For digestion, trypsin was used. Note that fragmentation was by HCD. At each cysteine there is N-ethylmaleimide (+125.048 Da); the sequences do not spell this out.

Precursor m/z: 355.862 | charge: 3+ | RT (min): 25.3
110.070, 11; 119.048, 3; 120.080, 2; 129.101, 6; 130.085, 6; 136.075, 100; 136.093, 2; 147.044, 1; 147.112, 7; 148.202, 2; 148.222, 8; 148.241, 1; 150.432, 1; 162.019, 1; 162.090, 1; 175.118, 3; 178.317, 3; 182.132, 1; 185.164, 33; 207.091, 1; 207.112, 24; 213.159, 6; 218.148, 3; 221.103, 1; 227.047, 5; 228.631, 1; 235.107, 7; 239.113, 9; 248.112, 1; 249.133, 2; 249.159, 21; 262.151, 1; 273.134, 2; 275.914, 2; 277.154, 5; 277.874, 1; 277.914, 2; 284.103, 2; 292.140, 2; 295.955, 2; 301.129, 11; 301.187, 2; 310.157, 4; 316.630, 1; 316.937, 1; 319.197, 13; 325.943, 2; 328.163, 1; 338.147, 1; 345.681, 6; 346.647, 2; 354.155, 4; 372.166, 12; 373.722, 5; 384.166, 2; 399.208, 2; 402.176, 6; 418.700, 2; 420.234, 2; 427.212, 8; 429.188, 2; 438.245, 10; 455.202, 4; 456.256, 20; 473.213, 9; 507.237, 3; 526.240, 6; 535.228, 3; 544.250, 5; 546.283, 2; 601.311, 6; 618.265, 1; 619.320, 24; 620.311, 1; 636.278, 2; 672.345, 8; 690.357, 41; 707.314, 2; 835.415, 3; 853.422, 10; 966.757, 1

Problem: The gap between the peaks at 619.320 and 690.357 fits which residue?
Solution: The spacing of 71.037 matches alanine (A), whose residue mass is 71.037.

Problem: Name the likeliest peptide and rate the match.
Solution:
1) VLYAYHTAK | 0.99

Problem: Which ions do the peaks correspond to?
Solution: 110.070: immonium H, 129.101: y1-18, 130.085: y1-17, 136.075: immonium Y, 147.112: y1, 185.164: a2, 207.112: int. YA-28, 213.159: b2, 218.148: y2, 221.103: int. HT-18, 228.631: y4^2, 235.107: int. YA, 239.113: int. HT, 249.159: int. LY-28, 273.134: int. YH-28, 277.154: int. LY, 301.129: int. YH, 301.187: y3-18, 319.197: y3, 345.681: y6^2, 372.166: int. AYH, 384.166: int. YHT-18, 402.176: int. YHT, 418.700: y7-17^2, 427.212: y7^2, 438.245: y4-18, 456.256: y4, 473.213: int. AYHT, 535.228: int. YAYH, 601.311: y5-18, 619.320: y5, 672.345: y6-18, 690.357: y6, 835.415: y7-18, 853.422: y7

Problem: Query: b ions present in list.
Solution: b2.

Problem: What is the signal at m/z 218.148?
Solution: Identity of m/z 218.148: y2 - the last 2 residues (AK), charge 1+.

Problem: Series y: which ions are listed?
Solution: y1, y2, y3, y4, y5, y6 and y7.